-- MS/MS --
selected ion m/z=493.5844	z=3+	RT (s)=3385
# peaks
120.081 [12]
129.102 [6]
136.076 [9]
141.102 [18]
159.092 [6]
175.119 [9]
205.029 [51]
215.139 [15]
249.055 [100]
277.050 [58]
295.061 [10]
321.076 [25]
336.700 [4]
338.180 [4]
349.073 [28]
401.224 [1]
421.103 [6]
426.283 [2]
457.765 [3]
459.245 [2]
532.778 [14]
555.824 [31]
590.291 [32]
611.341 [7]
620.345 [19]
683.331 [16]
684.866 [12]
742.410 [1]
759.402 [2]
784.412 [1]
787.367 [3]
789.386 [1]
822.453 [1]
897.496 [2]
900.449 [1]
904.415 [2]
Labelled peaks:
* 175.12 = y1 +R
* 338.18 = y5²⁺
* 459.25 = y7²⁺ +IE
* 532.78 = y8²⁺ +F
* 590.29 = y9²⁺ +D
* 683.33 = y10²⁺ +W
* 787.37 = y6-NH3
* 900.45 = y7-NH3
* 120.08 = Imm-F
* 159.09 = Imm-W
Assignment: LWDFIENRETR
How sure: 99%
Mods: none
Theoretical neutral mass: 1477.7314 Da
Mass error: -0.0 ppm
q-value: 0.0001
From protein: E3 ubiquitin-protein ligase makorin-2 (Mkrn2, Q9ERV1)
Position in protein: 378-388
Organism: Mus musculus
Neutral mass: 1477.731 Da
Order taken from the database: I5-E6, N7-T10

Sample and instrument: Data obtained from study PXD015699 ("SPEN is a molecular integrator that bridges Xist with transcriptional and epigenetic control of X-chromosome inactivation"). Sample origin: Mus musculus. Experimental condition: material: nuclear extract; extract: GFP-trap immunoprecipitate. Digestion: trypsin. MS2 spectra: HCD, acquired on Q Exactive HF-X.